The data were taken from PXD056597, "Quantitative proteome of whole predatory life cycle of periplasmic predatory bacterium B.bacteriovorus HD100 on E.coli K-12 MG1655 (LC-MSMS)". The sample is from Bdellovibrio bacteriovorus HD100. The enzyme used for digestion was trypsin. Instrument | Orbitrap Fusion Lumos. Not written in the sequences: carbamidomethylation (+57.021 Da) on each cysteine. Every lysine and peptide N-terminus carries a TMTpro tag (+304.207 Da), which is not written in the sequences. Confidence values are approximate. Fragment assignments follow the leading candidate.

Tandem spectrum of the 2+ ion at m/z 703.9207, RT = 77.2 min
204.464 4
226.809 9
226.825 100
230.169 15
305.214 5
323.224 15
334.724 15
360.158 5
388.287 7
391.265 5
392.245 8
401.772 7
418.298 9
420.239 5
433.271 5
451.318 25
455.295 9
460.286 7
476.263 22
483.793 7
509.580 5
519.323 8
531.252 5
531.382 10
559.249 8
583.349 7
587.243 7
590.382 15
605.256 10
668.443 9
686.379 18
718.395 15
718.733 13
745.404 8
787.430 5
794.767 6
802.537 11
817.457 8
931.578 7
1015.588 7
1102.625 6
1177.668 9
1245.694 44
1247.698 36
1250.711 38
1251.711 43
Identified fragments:
| m/z | ion |
|---|---|
| 476.26 | y4+ |
| 817.46 | y7+ +IVE |
| 1015.59 | y9+ +VV |
| 392.25 | b1+ +S |
| 590.38 | b3+ +VV |
| 802.54 | b5+ +IV |
| 931.58 | b6+ +E |
| 305.21 | cleaved tag |
Candidate: SVVIVEMGLR (fairly confident, 90%)
Mods: only the fixed ones | Chemical formula: C56[13C]7H112N14[15N]2O17S | Monoisotopic mass: 1405.8288 Da | Precursor mass error: -1.4 ppm | Matched intensity: 13% | Backbone bonds with an ion: 4 of 9 | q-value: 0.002 | Protein's organism: Bdellovibrio bacteriovorus | Precursor neutral mass: 1405.827 Da | Residues the ladder does not order: I4-V5, M7-R10